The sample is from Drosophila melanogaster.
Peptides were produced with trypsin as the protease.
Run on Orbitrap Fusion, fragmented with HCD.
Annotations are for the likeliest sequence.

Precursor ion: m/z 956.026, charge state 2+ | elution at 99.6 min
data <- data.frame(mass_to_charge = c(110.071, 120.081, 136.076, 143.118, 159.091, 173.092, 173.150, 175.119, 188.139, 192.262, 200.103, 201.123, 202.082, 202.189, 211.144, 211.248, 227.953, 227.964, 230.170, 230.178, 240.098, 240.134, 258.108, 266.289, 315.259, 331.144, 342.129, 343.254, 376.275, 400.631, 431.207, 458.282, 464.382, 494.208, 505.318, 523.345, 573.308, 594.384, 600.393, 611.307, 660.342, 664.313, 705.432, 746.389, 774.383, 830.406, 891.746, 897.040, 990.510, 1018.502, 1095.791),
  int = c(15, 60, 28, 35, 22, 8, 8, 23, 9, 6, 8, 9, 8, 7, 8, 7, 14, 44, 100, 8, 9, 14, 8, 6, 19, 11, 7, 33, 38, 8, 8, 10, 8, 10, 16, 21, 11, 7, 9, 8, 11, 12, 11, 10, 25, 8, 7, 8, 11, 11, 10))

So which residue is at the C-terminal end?
Lysine, symbol K.

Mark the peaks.
120.081 = imm(F), 159.091 = imm(W), 230.170 = tag ion, 315.259 = a1, 343.254 = b1, 376.275 = y1, 431.207 = internal PFW, 458.282 = b2, 523.345 = y2, 573.308 = b3, 594.384 = y3, 660.342 = b4, 746.389 = a5, 774.383 = b5, 990.510 = a7, 1018.502 = b7

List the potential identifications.
* [+229.1629]-IDDSNPFWLAFK[+229.1629] - 0.99

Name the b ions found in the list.
b1, b2, b3, b4, b5 and b7.

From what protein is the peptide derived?
N-acyl-aliphatic-L-amino acid amidohydrolase (CG17109-RA, B7FNK6), residues 330 to 341 (not unique: other genes encoding it, 2).

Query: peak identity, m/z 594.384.
What appears at m/z 594.384 is y3, namely the last 3 residues (AFK), charge 1+.